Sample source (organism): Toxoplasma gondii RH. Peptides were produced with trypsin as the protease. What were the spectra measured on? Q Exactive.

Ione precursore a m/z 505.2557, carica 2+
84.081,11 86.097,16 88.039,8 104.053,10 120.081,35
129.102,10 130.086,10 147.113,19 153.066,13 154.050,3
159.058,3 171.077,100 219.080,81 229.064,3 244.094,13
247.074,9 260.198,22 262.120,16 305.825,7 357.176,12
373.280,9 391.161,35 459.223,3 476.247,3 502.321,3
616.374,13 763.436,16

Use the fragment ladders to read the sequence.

In neutral form, the 2+ precursor at m/z 505.2557 has a mass of 1008.497 Da.

y ladder (C-terminus first), start = water + proton (19.018):
y1 147.113: +128.095 = K
y2 260.198: +113.085 = L/I
y3 373.280: +113.082 = L/I
y4 502.321: +129.041 = E
y5 616.374: +114.053 = N
y6 763.436: +147.062 = F
Remaining mass between the last y ion and MH+: 246.07 = a gap that could be D + M

That gives <246.07>FNELLK; these steps do not settle the rest. I and L are not distinguished.

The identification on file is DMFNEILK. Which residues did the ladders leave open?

246.07 = DM (calculated 246.067)
The whole peptide comes to 1008.495 Da, against 1008.497 measured.

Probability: 99%
Fragment assignments: 84.081: K-NH3 immonium | 86.097: L/I immonium | 88.039: a1 | 104.053: M immonium | 120.081: F immonium | 129.102: y1-H2O | 130.086: y1-NH3 | 147.113: y1 | 219.080: a2 | 229.064: b2-H2O | 244.094: int(NE) | 247.074: b2 | 260.198: y2 | 262.120: int(FN) | 357.176: int(NEI) | 373.280: y3 | 391.161: int(FNE) | 502.321: y4 | 616.374: y5 | 763.436: y6